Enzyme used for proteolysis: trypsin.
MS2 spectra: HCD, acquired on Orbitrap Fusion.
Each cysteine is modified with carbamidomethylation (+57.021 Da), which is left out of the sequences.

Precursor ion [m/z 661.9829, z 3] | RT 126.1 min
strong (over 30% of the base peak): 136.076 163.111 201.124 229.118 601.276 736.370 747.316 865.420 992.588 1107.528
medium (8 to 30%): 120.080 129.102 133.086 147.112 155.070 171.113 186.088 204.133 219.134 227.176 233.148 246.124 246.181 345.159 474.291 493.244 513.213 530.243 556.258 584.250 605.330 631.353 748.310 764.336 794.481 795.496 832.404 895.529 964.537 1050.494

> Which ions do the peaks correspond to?
129.102: y1-H2O
136.076: Y immonium
147.112: y1
171.113: int. LG
186.088: int. AN
201.124: int. EV-CO
229.118: int. EV
246.124: a2
246.181: y2
345.159: b3
474.291: y4
513.213: b5-NH3
530.243: b5
584.250: b6-NH3
601.276: b6
605.330: y5
736.370: y6
747.316: b7-NH3
764.336: b7
865.420: y7
1050.494: y9
1107.528: y10

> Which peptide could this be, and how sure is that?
{"CLANAAYLGGQEMMEVVK": 0.99}

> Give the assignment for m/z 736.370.
The peak at m/z 736.370 is the ion y6, which here means the last 6 residues (MMEVVK), charge 1+.

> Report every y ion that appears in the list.
y1, y2, y4, y5, y6, y7, y9 and y10.

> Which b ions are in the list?
b3, b5, b6 and b7.